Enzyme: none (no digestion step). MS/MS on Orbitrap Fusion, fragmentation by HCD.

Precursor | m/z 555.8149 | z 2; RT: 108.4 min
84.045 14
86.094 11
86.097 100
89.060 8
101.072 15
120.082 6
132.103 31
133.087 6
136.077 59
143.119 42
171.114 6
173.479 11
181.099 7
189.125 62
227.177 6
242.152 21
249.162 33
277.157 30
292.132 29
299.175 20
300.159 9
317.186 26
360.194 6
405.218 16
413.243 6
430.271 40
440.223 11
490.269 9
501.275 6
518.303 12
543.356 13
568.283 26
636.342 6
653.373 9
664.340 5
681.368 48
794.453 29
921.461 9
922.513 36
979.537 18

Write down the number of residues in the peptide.
Residue count: 9.

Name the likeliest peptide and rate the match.
YLYQILQGI, probability 99%

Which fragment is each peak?
132.103,y1
189.125,y2
317.186,y3
430.271,y4
543.356,y5
277.157,b2
440.223,b3
568.283,b4
681.368,b5
794.453,b6
922.513,b7
979.537,b8
171.114,y2-H2O
299.175,y3-H2O
300.159,y3-NH3
413.243,y4-NH3
664.340,b5-NH3
249.162,a2
653.373,a5
227.177,int IL
242.152,int QI
292.132,int YQ
405.218,int LYQ
518.303,int LYQI
84.045,Imm-Q-NH3
86.097,Imm-L/I
101.072,Imm-Q
136.077,Imm-Y

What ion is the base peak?
The peak at m/z 86.097 is the ion Imm-L/I, which here means the immonium ion of leucine or isoleucine.